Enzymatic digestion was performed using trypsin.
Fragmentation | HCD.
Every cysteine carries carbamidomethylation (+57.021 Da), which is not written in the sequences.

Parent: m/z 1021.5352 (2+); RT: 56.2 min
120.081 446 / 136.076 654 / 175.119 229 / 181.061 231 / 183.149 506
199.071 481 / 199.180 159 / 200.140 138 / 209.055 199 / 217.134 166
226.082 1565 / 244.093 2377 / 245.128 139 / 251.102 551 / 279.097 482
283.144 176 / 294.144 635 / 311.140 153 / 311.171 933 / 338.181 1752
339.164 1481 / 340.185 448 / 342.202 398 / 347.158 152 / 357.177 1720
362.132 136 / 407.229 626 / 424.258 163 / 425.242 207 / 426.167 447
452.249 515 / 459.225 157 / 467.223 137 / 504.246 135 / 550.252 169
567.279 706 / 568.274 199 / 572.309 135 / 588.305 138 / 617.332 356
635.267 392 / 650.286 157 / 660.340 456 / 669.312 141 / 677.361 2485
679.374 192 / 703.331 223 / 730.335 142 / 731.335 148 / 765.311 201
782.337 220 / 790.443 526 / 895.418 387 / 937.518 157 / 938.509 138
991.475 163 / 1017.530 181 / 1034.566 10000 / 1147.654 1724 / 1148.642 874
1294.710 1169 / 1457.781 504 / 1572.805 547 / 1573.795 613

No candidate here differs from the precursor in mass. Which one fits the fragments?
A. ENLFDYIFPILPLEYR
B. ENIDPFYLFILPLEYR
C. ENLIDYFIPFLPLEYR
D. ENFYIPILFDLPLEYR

ENLIDYFIPFLPLEYR, listed as C. Count the b and y ions that match: 11 for A, 7 for B, 14 for C and 6 for D.

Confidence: 0.99
Annotated peaks:
- 1034.57: y8
- 677.36: y5
- 244.09: b2
- 338.18: y2
- 1147.65: y9
- 357.18: b3
- 226.08: b2-H2O
- 339.16: b3-H2O
- 1294.71: y10
- 567.28: b5-H2O
- 136.08: immonium Y
- 1573.80: y12 13C
- 251.10: int DY-CO
- 1572.81: y12
- 790.44: y6
- 452.25: b4-H2O
- 1457.78: y11
- 279.10: int DY
- 660.34: y5-NH3
- 340.19: int PLE
- 426.17: int DYF
- 120.08: immonium F
- 342.20: int LID
- 895.42: b7
- 175.12: y1
- 1017.53: y8-NH3
- 283.14: int YF-CO
- 217.13: int PF-CO
- 991.48: b8-NH3
- 937.52: y7
- 311.14: int YF
- 730.34: b6-H2O
- 245.13: int PF
- 467.22: y3